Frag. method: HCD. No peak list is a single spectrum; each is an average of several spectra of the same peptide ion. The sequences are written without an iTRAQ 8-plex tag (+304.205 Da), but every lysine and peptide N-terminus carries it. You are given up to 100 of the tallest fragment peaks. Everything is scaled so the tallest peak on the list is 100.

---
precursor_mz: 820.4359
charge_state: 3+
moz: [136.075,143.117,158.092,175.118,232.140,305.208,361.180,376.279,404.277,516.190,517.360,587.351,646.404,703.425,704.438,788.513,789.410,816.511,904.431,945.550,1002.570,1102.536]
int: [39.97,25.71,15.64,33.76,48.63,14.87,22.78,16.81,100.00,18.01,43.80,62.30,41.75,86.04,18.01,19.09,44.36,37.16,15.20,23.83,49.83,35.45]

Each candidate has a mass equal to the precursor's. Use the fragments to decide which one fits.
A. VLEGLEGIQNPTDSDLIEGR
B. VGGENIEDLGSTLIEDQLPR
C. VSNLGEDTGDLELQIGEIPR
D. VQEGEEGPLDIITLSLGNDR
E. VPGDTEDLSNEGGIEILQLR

Result: A, VLEGLEGIQNPTDSDLIEGR. Count the b and y ions that match: 14 for A, 2 for B, 2 for C, 2 for D and 2 for E.

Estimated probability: 0.99
What each peak is:
y(1)-NH3: 158.092
y(1): 175.118
y(2): 232.140
cleaved tag: 305.208
y(3): 361.180
a(1): 376.279
b(1): 404.277
int PTDSD: 516.190
b(2): 517.360
y(5): 587.351
b(3): 646.404
b(4): 703.425
b(4) iso1: 704.438
a(5): 788.513
y(7): 789.410
b(5): 816.511
y(8): 904.431
b(6): 945.550
b(7): 1002.570
y(10): 1102.536